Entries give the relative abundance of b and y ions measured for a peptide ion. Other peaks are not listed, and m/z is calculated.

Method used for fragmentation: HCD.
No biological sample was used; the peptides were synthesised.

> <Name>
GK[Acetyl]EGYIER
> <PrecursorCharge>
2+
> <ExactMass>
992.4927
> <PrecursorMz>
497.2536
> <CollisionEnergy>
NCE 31
m/z           Intensität    Zuordnung
=========================================
175.1190      0.120         y(1)
228.1343      0.390         b(2)
304.1616      0.060         y(2)
357.1768      0.060         b(3)
417.2456      0.080         y(3)
468.7429      0.040         y(7)++
580.3090      0.070         y(4)
637.3304      0.590         y(5)
766.3730      1.000         y(6)
$$$$

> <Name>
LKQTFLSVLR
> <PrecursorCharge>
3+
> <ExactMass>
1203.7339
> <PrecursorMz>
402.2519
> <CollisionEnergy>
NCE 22
m/z           Intensität    Zuordnung
=========================================
175.1190      0.030         y(1)
194.1394      0.020         y(3)++
237.6554      0.060         y(4)++
242.1863      0.020         b(2)
288.2030      0.170         y(2)
294.1974      0.060         y(5)++
309.6841      0.060         b(5)++
366.2262      0.030         b(6)++
370.2449      0.010         b(3)
387.2714      0.170         y(3)
409.7422      0.020         b(7)++
471.2926      0.050         b(4)
474.3035      1.000         y(4)
546.3322      0.060         y(9)++
587.3875      0.270         y(5)
618.3610      0.220         b(5)
731.4450      0.030         b(6)
818.4771      0.010         b(7)
$$$$

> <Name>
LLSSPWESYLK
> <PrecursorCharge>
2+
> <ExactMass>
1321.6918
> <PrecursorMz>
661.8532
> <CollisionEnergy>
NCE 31
m/z           Intensität    Zuordnung
=========================================
147.1128      0.070         y(1)
227.1754      0.430         b(2)
260.1969      0.040         y(2)
314.2074      0.070         b(3)
423.2602      0.040         y(3)
461.7371      0.270         y(7)++
505.2531      0.040         y(8)++
510.2922      0.120         y(4)
639.3348      0.080         y(5)
825.4141      0.070         y(6)
922.4669      0.510         y(7)
1009.4989     0.170         y(8)
1096.5310     1.000         y(9)
1209.6150     0.090         y(10)
$$$$

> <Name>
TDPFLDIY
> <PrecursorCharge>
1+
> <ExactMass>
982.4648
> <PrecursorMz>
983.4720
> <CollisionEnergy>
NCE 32
m/z           Intensität    Zuordnung
=========================================
217.0819      0.130         b(2)
295.1652      0.200         y(2)
314.1347      0.700         b(3)
461.2031      0.890         b(4)
574.2871      1.000         b(5)
689.3141      0.920         b(6)
767.3974      0.380         y(6)
802.3981      0.550         b(7)
$$$$

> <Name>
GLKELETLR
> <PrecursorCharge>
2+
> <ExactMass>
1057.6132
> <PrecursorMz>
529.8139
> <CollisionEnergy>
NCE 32
m/z           Intensität    Zuordnung
=========================================
171.1128      0.050         b(2)
175.1190      0.090         y(1)
288.2030      0.020         y(2)
299.2078      0.040         b(3)
389.2507      0.120         y(3)
428.2504      0.160         b(4)
444.7611      0.710         y(7)++
501.3031      0.060         y(8)++
518.2933      0.240         y(4)
541.3344      0.040         b(5)
631.3774      0.600         y(5)
670.3770      0.020         b(6)
760.4199      1.000         y(6)
888.5149      0.280         y(7)
$$$$

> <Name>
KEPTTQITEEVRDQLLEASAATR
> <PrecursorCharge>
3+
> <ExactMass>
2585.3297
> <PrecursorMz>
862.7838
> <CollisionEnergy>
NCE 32
m/z           Intensität    Zuordnung
=========================================
175.1190      0.205         y(1)
258.1448      0.145         b(2)
505.2729      0.048         y(5)
576.3100      0.108         y(6)
665.8573      0.048         y(12)++
705.3526      0.096         y(7)
715.3915      0.229         y(13)++
779.9128      0.084         y(14)++
818.4366      0.072         y(8)
844.4341      0.145         y(15)++
894.9579      0.530         y(16)++
951.5000      0.349         y(17)++
1015.5293     0.205         y(18)++
1059.5793     0.036         y(10)
1066.0531     0.313         y(19)++
1116.5769     0.169         y(20)++
1156.0924     0.060         b(21)++
1157.5685     0.048         b(10)
1165.1034     1.000         y(21)++
1229.6246     0.108         y(22)++
$$$$

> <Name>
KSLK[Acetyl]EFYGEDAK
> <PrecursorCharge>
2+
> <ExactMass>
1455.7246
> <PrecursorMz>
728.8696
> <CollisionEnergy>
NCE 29
m/z           Intensität    Zuordnung
=========================================
147.1128      0.390         y(1)
216.1343      0.130         b(2)
218.1499      1.000         y(2)
329.2183      0.090         b(3)
333.1768      0.240         y(3)
462.2195      0.060         y(4)
499.3239      0.210         b(4)
519.2409      0.360         y(5)
562.7848      0.010         b(9)++
564.7640      0.100         y(9)++
620.2982      0.030         b(10)++
621.3061      0.090         y(10)++
628.3665      0.190         b(5)
655.8168      0.030         b(11)++
664.8221      0.040         y(11)++
682.3043      0.330         y(6)
775.4349      0.210         b(6)
829.3727      0.430         y(7)
938.4982      0.260         b(7)
958.4153      0.690         y(8)
995.5197      0.080         b(8)
1124.5623     0.180         b(9)
1128.5208     0.450         y(9)
1239.5892     0.750         b(10)
1241.6049     0.390         y(10)
1310.6263     0.330         b(11)
1328.6368     0.940         y(11)
$$$$

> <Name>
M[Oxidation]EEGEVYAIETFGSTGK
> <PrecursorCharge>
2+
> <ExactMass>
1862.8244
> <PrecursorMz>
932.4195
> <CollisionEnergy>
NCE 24
m/z           Intensität    Zuordnung
=========================================
204.1343      0.040         y(2)
277.0853      0.360         b(2)
305.1819      0.060         y(3)
392.2140      0.050         y(4)
406.1279      0.310         b(3)
449.2354      0.170         y(5)
463.1493      0.080         b(4)
592.1919      0.330         b(5)
596.3038      0.120         y(6)
691.2603      0.330         b(6)
697.3515      0.220         y(7)
794.3805      0.010         y(15)++
826.3941      0.490         y(8)
854.3237      0.140         b(7)
925.3608      0.130         b(8)
939.4782      0.360         y(9)
1010.5153     0.590         y(10)
1038.4448     0.130         b(9)
1167.4874     0.060         b(10)
1173.5786     1.000         y(11)
1272.6471     0.420         y(12)
1401.6897     0.090         y(13)
1415.6035     0.010         b(12)
1458.7111     0.310         y(14)
1587.7537     0.180         y(15)
1716.7963     0.020         y(16)
$$$$

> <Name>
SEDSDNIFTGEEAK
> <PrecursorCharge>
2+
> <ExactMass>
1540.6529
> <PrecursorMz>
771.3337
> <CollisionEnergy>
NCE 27
m/z           Intensität    Zuordnung
=========================================
147.1128      0.040         y(1)
217.0819      0.280         b(2)
218.1499      0.070         y(2)
332.1089      0.160         b(3)
347.1925      0.070         y(3)
419.1409      0.050         b(4)
476.2351      0.040         y(4)
533.2566      0.240         y(5)
534.1678      0.070         b(5)
634.3043      0.350         y(6)
648.2108      0.070         b(6)
663.2964      0.010         y(12)++
761.2948      0.160         b(7)
781.3727      1.000         y(7)
894.4567      0.190         y(8)
908.3632      0.030         b(8)
1008.4996     0.160         y(9)
1123.5266     0.120         y(10)
1210.5586     0.120         y(11)
1325.5856     0.200         y(12)
$$$$

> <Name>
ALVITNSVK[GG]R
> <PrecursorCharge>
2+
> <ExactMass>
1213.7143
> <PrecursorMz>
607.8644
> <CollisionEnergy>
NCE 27
m/z           Intensität    Zuordnung
=========================================
175.1190      0.060         y(1)
185.1284      0.430         b(2)
284.1969      0.550         b(3)
397.2809      0.080         b(4)
409.7276      0.060         y(6)++
417.2568      0.060         y(2)
466.2696      0.120         y(7)++
498.3286      0.040         b(5)
515.8038      0.180         y(8)++
516.3253      0.110         y(3)
572.3458      0.020         y(9)++
603.3573      0.140         y(4)
699.4036      0.010         b(7)
717.4002      0.350         y(5)
818.4479      1.000         y(6)
931.5320      0.650         y(7)
1030.6003     0.210         y(8)
1040.6099     0.020         b(9)
$$$$